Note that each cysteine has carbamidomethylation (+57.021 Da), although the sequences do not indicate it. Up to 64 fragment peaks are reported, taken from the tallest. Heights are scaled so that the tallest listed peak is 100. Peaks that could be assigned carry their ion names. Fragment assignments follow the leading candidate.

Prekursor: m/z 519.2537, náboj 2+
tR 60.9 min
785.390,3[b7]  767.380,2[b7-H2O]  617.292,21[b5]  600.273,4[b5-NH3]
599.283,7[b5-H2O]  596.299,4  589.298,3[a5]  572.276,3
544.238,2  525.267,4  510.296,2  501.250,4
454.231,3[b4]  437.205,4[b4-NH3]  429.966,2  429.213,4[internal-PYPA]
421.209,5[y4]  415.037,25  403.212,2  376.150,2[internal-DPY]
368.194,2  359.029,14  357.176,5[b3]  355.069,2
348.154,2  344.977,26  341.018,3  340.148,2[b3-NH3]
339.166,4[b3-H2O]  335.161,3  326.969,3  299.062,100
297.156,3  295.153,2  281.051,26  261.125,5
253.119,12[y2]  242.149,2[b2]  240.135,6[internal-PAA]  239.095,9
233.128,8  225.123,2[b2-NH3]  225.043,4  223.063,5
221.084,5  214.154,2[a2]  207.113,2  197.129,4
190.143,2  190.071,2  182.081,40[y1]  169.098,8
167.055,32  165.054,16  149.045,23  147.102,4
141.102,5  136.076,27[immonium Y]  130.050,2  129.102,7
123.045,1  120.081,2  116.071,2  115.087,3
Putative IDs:
1. QLDPYPAAY - 99%
Mods: none | Precursor mass error: +6.1 ppm | Explained intensity: 29% | Bond coverage: 6 of 8 | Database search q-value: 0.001 | Protein match: Transcription factor SOX-21 (SOX21, Q9Y651) | Species: Homo sapiens | Neutral mass: 1036.493 Da

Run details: Sample species: Homo sapiens. The study asks how the H3K27M histone mutation shapes HLA class I peptide presentation in paediatric diffuse midline glioma. Patient-derived H3K27M-mutant cell lines and isogenic lines with the mutant allele knocked out were profiled by immunopeptidomics, basal and after IFN-gamma stimulation. This subset holds the untreated BT245 parental and knockout samples, each as two acetonitrile fraction pools. The samples were not digested with a protease. Note that the data were acquired on Orbitrap Exploris 480 with HCD fragmentation.